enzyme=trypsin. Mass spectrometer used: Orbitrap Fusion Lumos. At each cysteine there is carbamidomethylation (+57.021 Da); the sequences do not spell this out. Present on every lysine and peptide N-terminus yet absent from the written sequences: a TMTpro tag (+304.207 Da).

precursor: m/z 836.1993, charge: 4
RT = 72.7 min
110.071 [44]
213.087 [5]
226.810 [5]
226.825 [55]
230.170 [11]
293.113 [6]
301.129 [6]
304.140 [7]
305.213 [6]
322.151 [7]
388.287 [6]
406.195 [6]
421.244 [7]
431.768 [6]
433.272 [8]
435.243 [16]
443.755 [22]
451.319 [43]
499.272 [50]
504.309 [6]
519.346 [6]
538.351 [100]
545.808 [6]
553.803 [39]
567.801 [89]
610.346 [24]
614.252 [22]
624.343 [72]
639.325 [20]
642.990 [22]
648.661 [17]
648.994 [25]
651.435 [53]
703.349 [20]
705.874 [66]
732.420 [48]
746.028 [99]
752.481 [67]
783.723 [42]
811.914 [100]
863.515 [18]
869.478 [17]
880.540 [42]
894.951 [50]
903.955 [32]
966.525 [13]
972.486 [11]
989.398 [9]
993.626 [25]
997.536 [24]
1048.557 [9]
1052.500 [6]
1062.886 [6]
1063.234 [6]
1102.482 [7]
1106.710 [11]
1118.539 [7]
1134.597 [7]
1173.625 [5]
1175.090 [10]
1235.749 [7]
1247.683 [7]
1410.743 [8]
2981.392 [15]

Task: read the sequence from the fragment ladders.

Precursor record: m/z 836.1993 | charge 4+ | neutral mass 3340.768 Da.

y ions, from the C-terminus, starting at water plus a proton (19.018):
y1 451.319: +432.301 = K(+304.21)
y2 538.351: +87.032 = S
y3 651.435: +113.084 = L/I
y4 752.481: +101.046 = T
y5 880.540: +128.059 = Q
y6 993.626: +113.086 = L/I
y7 1106.710: +113.084 = L/I
y8 1235.749: +129.039 = E
Last y -> MH+ (whole peptide): 2106.03 = a gap, left open

From a start of one proton (1.007), the b ions read from the N-terminal end:
b1 433.272: +432.265 = Q with the terminal +304.21
b2 504.309: +71.037 = A
b4 732.420: +228.111 = possibly D + L/I, or E + V, or M + P
b5 869.478: +137.058 = H
b6 997.536: +128.058 = Q
b7 1134.597: +137.061 = H
b8 1247.683: +113.086 = L/I
b9 1410.743: +163.060 = Y

Across the two ladders, b 1410.743 to the complement of y 1235.749: 696.29 = a gap, left open

That gives QA[228.111 Da]HQHLY[696.29 Da]ELLQTLSK; these steps do not settle the rest. Each L may be isoleucine.

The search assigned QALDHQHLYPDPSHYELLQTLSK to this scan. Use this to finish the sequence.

- LD: calculated 228.111, observed 228.111
- PDPSHY: calculated 696.287, observed 696.29
The peptide's calculated mass is 3340.770 Da.

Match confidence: 99%
Explained peaks: 451.319: y1 | 538.351: y2 | 651.435: y3 | 752.481: y4 | 880.540: y5 | 993.626: y6 | 1106.710: y7 | 1235.749: y8 | 966.525: y14^2 | 433.272: b1 | 504.309: b2 | 732.420: b4 | 869.478: b5 | 435.243: b5^2 | 997.536: b6 | 499.272: b6^2 | 1134.597: b7 | 567.801: b7^2 | 1247.683: b8 | 624.343: b8^2 | 1410.743: b9 | 705.874: b9^2 | 811.914: b11^2 | 903.955: b13^2 | 972.486: b14^2 | 648.661: b14^3 | 1118.539: b16^2 | 746.028: b16^3 | 1175.090: b17^2 | 783.723: b17^3 | 863.515: y5-NH3 | 431.768: y5-H2O^2 | 894.951: b13-H2O^2 | 213.087: internal PD | 293.113: internal YE | 301.129: internal HY | 304.140: internal PSH-H2O | 322.151: internal PSH | 406.195: internal YEL | 614.252: internal PSHYE | 110.071: immonium H | 305.213: whole tag | 648.994: b14^3+i